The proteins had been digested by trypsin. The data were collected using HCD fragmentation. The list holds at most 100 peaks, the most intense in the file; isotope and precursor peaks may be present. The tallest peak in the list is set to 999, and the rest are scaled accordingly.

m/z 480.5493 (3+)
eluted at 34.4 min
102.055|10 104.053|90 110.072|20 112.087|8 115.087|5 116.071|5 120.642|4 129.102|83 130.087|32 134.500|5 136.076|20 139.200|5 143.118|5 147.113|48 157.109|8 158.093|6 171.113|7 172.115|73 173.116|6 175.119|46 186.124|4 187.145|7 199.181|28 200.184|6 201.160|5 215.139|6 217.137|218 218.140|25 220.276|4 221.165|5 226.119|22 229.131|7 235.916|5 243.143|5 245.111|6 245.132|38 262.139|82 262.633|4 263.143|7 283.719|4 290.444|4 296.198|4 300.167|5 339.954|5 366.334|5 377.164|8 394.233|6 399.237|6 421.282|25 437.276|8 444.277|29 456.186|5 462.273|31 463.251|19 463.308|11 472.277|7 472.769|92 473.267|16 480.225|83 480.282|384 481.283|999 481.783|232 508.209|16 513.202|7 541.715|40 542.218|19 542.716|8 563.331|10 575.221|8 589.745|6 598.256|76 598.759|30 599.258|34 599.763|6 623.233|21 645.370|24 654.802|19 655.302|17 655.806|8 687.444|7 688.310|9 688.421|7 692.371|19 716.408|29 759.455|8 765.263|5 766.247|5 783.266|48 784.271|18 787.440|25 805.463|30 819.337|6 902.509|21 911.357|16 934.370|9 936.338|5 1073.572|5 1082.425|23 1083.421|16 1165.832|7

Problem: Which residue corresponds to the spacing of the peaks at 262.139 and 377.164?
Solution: Observed 115.025, residue mass 115.027, matched to aspartate (D).

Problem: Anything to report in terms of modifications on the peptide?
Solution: Yes, it carries carbamidomethylation on C7.

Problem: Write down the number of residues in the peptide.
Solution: Length: 12 residues.

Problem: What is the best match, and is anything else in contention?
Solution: MLLGNKC(cam)DMDDK
Probability correct: 0.99

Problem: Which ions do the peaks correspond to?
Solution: 104.053 is imm. M | 129.102 is y1-H2O+ | 130.087 is y1-NH3+ | 143.118 is int(LG-CO) | 147.113 is y1+ | 171.113 is int(LG) | 217.137 is a2+ | 218.140 is a2+ iso1 | 243.143 is int(NK) | 245.111 is y2-NH3+ | 245.132 is b2+ | 262.139 is y2+ | 263.143 is y2+ iso1 | 300.167 is int(GNK) | 377.164 is y3+ | 456.186 is y7++ | 508.209 is y4+ | 513.202 is y8++ | 541.715 is y9++ | 542.218 is y9++ iso1 | 542.716 is y9++ iso2 | 589.745 is b10++ | 598.256 is y10++ | 598.759 is y10++ iso1 | 599.258 is y10++ iso2 | 599.763 is y10++ iso3 | 623.233 is y5+ | 654.802 is y11++ | 655.302 is y11++ iso1 | 655.806 is y11++ iso2 | 765.263 is y6-H2O+ | 766.247 is y6-NH3+ | 783.266 is y6+ | 784.271 is y6+ iso1 | 911.357 is y7+ | 1082.425 is y9+ | 1083.421 is y9+ iso1

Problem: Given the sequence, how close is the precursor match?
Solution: Taking 480.5491 as the calculated m/z, the error equals +0.4 ppm.

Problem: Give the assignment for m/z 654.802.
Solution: The annotation at m/z 654.802 is y11++, which stands for the last 11 residues (LLGNKCDMDDK), charge 2+.

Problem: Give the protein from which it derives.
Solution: Ras-related protein Rab-10 (RAB10, P61026), residues 118 to 129.